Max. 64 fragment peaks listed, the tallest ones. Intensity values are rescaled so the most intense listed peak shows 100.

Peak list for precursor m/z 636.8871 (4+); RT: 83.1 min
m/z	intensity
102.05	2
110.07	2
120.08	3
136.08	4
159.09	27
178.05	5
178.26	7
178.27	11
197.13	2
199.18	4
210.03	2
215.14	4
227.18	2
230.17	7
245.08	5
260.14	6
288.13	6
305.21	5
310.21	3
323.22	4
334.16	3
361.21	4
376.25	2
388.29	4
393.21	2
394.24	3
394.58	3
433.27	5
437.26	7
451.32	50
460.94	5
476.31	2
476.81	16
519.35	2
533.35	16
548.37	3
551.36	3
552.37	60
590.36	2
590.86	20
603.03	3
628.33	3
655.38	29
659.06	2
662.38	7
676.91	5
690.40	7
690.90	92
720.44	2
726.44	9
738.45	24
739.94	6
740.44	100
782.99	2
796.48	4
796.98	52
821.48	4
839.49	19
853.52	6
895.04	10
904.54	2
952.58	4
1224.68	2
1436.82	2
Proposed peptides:
  [+304.2071]-QSK[+304.2071]IDEAVLITWTK[+304.2071], 99%
Modified residues: a TMTpro tag on the N-terminus, a TMTpro tag on K3 and a TMTpro tag on K14
Molecular formula: C98[13C]21H197N21[15N]6O32
Cleavages seen: 12 of 13
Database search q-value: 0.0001
From protein: Hexokinase-1 (Hk1, P17710)
Location: 216-229
Observed mass: 2543.519 Da
Peak identities:
| m/z | ion |
|---|---|
| 102.05 | Imm-E |
| 159.09 | Imm-W |
| 197.13 | IT-H2O internal |
| 199.18 | LI-CO internal |
| 215.14 | IT internal |
| 227.18 | LI internal |
| 245.08 | DE internal |
| 260.14 | TW-CO internal |
| 288.13 | TW internal |
| 305.21 | intact tag |
| 361.21 | y3-NH3++ |
| 433.27 | b1 |
| 451.32 | y1 |
| 476.81 | b3++ |
| 533.35 | b4++ |
| 552.37 | y2 |
| 590.86 | b5++ |
| 655.38 | b6++ |
| 690.90 | b7++ |
| 720.44 | y3-H2O |
| 738.45 | y3 |
| 740.44 | b8++ |
| 796.98 | b9++ |
| 821.48 | y4-H2O |
| 839.49 | y4 |
| 853.52 | b10++ |
| 895.04 | b11-H2O++ |
| 952.58 | y5 |

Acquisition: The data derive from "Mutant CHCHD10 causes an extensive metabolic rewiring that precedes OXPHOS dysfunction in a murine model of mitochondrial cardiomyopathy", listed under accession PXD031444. The sample material stems from Mus musculus. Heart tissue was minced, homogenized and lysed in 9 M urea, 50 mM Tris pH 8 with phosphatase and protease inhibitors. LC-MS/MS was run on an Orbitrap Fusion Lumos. The sample: material: heart. Peptides were produced with trypsin as the protease. Which instrument and fragmentation? Orbitrap Fusion Lumos and HCD.